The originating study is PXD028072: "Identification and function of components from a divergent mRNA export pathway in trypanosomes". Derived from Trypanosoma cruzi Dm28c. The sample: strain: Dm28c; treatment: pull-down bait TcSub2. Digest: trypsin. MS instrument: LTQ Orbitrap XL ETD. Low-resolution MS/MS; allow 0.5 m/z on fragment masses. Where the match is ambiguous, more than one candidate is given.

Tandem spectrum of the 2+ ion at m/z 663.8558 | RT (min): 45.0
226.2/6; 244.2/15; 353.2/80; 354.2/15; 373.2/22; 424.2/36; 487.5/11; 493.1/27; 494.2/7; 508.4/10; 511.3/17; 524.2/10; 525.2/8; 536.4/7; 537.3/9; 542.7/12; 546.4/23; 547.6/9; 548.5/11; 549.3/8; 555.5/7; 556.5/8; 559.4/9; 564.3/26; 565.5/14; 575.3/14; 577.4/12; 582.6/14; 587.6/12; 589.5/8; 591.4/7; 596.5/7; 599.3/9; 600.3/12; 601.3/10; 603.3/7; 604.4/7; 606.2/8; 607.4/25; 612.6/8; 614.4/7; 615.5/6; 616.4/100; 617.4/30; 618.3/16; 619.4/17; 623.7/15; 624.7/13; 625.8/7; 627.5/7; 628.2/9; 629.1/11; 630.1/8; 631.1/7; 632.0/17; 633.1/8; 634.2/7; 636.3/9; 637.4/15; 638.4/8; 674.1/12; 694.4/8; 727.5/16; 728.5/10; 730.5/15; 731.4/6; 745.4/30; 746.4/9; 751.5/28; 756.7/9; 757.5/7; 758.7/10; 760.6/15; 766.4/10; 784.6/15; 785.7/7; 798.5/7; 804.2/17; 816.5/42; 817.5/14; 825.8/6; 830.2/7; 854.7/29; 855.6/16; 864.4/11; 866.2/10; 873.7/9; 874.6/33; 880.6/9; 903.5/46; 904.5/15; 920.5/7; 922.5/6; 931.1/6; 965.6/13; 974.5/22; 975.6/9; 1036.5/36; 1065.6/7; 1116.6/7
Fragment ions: y2 at 244.2, y5 at 616.4, y6 at 745.4, y6++ at 373.2, y7 at 816.5, y8 at 903.5, y9 at 974.5, b3 at 353.2, b4 at 424.2, b5 at 511.3, y2-H2O at 226.2, y6-H2O at 727.5, y7-H2O at 798.5, b6-H2O at 564.3, b7-NH3 at 694.4, b10-H2O at 1065.6, y5 isotope at 617.4, y6 isotope at 746.4, y7 isotope at 817.5, y8 isotope at 904.5, y9 isotope at 975.6
Rank 1: (-17.03)-QLQASAEPFKPK
Estimated probability: 0.99
Formula: C61H95N15O18
Precursor mass error: -0.7 ppm
Share of listed intensity explained: 38%
Bond coverage: 6 of 11
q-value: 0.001
From protein: CCR4-NOT transcription complex subunit 1 (TCDM_05609, V5BDS3)
Position in protein: 1167-1178
Neutral mass: 1325.697 Da
Order not shown by the fragments: Q1-Q3, P8-K10, P11-K12